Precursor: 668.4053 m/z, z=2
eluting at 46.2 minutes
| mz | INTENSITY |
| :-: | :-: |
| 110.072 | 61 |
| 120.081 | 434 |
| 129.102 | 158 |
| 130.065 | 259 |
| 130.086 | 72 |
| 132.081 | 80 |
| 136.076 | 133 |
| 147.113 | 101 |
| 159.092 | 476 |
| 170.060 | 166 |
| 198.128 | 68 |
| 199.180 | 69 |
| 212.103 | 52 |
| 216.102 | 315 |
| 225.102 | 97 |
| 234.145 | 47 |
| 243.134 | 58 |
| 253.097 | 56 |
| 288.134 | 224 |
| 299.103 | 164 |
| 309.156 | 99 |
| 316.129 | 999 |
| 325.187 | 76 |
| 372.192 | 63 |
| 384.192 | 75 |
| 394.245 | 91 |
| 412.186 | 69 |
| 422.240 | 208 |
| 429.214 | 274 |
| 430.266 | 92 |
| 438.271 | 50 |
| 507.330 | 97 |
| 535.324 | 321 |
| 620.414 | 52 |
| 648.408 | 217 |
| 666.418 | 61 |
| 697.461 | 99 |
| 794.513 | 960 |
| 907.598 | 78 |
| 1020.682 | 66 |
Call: WELLPPNLLIK (0.99)
Modified residues: none
Elemental formula: C66H106N14O15
Calculated mass: 1334.7962 Da
Precursor error: -0.1 ppm
Matched intensity: 64%
Bonds covered: 5 of 10
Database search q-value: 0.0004
Neutral mass: 1334.796 Da
Residues the ladder does not order: W1-E2, P6-I10
Assignments: 129.10 y1-H2O; 130.09 y1-NH3; 147.11 y1; 159.09 imm. W; 212.10 internal PN; 243.13 internal EL; 288.13 a2; 309.16 internal PPN; 316.13 b2; 325.19 internal PNL; 422.24 internal LPPN; 429.21 b3; 438.27 internal PNLL; 535.32 internal PPNLL; 648.41 internal PPNLLI; 697.46 y6; 794.51 y7; 907.60 y8; 1020.68 y9

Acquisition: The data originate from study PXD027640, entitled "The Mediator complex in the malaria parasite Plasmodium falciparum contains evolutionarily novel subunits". The specimen is from Plasmodium falciparum 3D7. The sample: strain: 3D7; genotype: PfMed31 HA-tagged; treatment: bait: PfMed31-HA. The sample was digested using trypsin. What were the spectra measured on? Q Exactive.